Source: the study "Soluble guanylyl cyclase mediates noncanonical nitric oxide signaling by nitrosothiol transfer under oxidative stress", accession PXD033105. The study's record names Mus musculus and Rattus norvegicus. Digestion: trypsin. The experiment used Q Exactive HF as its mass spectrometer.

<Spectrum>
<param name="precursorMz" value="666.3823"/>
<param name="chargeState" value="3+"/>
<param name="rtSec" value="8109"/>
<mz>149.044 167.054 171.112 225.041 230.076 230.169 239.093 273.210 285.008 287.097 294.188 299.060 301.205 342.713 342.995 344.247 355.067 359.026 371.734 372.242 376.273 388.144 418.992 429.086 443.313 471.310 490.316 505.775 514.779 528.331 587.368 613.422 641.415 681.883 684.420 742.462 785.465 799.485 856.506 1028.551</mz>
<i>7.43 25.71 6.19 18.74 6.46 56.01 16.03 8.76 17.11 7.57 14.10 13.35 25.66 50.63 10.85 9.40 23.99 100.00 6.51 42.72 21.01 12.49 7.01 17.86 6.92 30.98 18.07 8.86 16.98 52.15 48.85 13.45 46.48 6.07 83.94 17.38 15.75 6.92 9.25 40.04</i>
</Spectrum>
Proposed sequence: (tmt)-AAVGLTGNDIATPPNK(tmt)
Probability: 99%
Other possibilities: none found
Monoisotopic mass: 1996.1359 Da | Bond coverage: 14 of 15 | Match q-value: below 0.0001 | From protein: Microtubule-associated protein 4 (Map4, Q5M7W5) | Location: 648-663 | Taxon: Rattus norvegicus | Order not shown by the fragments: N8-D9
Explained peaks: 684.420 [y4]; 230.169 [tag ion]; 528.331 [b4]; 342.713 [y4^2+]; 587.368 [y3]; 641.415 [b5]; 372.242 [b2]; 1028.551 [b9]; 471.310 [b3]; 301.205 [b1]; 376.273 [y1]; 490.316 [y2]; 742.462 [b6]; 785.465 [y5]; 294.188 [y3^2+]; 613.422 [a5]; 388.144 [int. TGND]; 344.247 [a2]; 856.506 [y6]; 273.210 [a1]; 287.097 [int. GND]; 443.313 [a3]; 799.485 [b7]; 230.076 [int. ND]; 171.112 [int. AV]